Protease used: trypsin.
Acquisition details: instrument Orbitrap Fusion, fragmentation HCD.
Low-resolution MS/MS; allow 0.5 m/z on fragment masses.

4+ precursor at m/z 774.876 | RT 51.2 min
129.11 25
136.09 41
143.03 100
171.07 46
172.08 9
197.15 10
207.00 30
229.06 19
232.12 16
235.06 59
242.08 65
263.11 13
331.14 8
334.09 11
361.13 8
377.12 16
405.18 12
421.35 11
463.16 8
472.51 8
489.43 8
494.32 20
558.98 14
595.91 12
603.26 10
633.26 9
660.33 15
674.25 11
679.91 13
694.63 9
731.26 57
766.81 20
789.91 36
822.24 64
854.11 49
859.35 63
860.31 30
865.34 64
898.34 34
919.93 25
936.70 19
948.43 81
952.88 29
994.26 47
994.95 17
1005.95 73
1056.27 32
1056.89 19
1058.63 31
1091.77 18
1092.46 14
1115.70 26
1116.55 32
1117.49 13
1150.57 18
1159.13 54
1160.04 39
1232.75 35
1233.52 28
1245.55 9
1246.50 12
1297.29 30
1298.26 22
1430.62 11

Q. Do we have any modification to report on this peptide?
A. No, there is none to report.

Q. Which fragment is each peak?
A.
| m/z | ion |
|---|---|
| 136.09 | Imm-Y |
| 143.03 | a2 |
| 171.07 | b2 |
| 232.12 | y2 |
| 242.08 | b3 |
| 361.13 | y3 |
| 377.12 | a4 |
| 405.18 | b4 |
| 494.32 | y9 2+ |
| 558.98 | y10 2+ |
| 603.26 | y5 |
| 633.26 | b6 |
| 674.25 | y6 |
| 679.91 | y12 2+ |
| 731.26 | y7 |
| 822.24 | y22 3+ |
| 859.35 | y8 |
| 860.31 | y8 isotope |
| 865.34 | y23 3+ |
| 898.34 | y24 3+ |
| 936.70 | y17 2+ |
| 994.26 | y18 2+ |
| 1058.63 | y19 2+ |
| 1092.46 | b10-H2O |
| 1115.70 | y20 2+ |
| 1116.55 | y10 |
| 1117.49 | y10 isotope |
| 1159.13 | y21 2+ |
| 1232.75 | y22 2+ |
| 1245.55 | y11 |
| 1297.29 | y23 2+ |

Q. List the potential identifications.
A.
1) GIAYVEFSNEDEANKALEEKQGAEIEGR (confidence 0.99)

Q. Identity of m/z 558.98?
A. The ion at m/z 558.98 is y10 2+, corresponding to the last 10 residues (EKQGAEIEGR), charge 2+.

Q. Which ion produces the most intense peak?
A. The peak at m/z 143.03 is assigned to a2, which represents the first 2 residues (GI), charge 1+, minus CO.

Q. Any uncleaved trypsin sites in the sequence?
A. Missed cleavage count: 2; located after K15 and K20.

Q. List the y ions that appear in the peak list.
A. y2, y3, y5, y6, y7, y8, y9, y10, y11, y12, y17, y18, y19, y20, y21, y22, y23 and y24.